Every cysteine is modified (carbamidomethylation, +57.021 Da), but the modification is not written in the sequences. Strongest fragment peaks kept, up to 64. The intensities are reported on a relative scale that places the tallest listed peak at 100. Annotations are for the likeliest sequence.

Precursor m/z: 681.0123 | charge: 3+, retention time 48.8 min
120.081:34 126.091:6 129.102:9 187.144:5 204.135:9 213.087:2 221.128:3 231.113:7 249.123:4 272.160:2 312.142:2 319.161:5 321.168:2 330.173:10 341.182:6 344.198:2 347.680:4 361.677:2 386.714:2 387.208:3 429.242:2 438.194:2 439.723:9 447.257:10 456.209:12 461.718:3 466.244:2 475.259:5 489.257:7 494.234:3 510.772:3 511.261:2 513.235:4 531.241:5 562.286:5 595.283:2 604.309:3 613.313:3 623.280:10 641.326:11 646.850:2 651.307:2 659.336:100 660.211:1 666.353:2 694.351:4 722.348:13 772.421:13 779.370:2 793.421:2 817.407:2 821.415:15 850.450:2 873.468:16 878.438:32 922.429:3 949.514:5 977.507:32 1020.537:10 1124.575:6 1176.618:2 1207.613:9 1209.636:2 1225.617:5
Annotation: 204.135 = y2, 319.161 = y3, 447.257 = y4, 562.286 = y5, 659.336 = y6, 330.173 = y6++, 772.421 = y7, 386.714 = y7++, 873.468 = y8, 1020.537 = y9, 510.772 = y9++, 1176.618 = y11, 922.429 = b8, 461.718 = b8++, 129.102 = y1-H2O, 429.242 = y4-H2O, 641.326 = y6-H2O, 321.168 = y6-H2O++, 213.087 = internal-PD, 221.128 = internal-FT-CO, 231.113 = internal-FT-H2O, 249.123 = internal-FT, 341.182 = internal-PDK, 456.209 = internal-PDKD, 120.081 = imm. F
Ranking:
1. K[Malonyl]EGHEVVGVFTIPDKDGK - confident
Mods: malonylation on K1
Monoisotopic mass: 2040.0164 Da
Matched intensity: 56%
Cleavages seen: 10 of 17
Measured neutral mass: 2040.015 Da
Stretches of unproven order: K1-V7, G17-K18

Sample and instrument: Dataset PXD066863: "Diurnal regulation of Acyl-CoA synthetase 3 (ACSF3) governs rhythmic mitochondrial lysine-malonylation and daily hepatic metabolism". The biological source of the sample is Mus musculus. Conditions of this sample: material: liver; genotype: Acsf3 knockdown (sh-Acsf3); time: 21 hour; extract: anti-malonyl-lysine antibody enrichment; spike-in: heavy SILAC liver reference mix. Protease for the digest: trypsin. The measurements used Orbitrap Exploris 480 as the mass spectrometer and HCD for fragmentation.